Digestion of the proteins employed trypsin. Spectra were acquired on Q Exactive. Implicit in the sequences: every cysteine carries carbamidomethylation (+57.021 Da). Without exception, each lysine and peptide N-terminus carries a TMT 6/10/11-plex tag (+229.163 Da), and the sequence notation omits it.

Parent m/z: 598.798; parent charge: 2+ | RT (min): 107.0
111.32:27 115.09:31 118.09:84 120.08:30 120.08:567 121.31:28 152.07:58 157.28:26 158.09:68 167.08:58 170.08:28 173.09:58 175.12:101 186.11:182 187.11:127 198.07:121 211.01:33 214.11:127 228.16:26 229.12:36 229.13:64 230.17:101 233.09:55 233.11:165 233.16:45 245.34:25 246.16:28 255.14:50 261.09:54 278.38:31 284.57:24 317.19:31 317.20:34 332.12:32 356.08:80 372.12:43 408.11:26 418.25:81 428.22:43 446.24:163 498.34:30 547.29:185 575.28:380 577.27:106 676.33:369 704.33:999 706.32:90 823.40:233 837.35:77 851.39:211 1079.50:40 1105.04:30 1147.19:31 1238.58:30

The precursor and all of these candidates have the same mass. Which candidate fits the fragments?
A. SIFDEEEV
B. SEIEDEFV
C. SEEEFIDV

SEEEFIDV, labeled C.

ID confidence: 0.99
What each peak is: 704.33: b4; 120.08: imm F; 575.28: b3; 676.33: a4; 823.40: a5; 851.39: b5; 547.29: a3; 233.11: y2; 446.24: b2; 230.17: cleaved tag; 118.09: y1; 418.25: a2; 1079.50: b7; 229.12: ID internal; 317.20: b1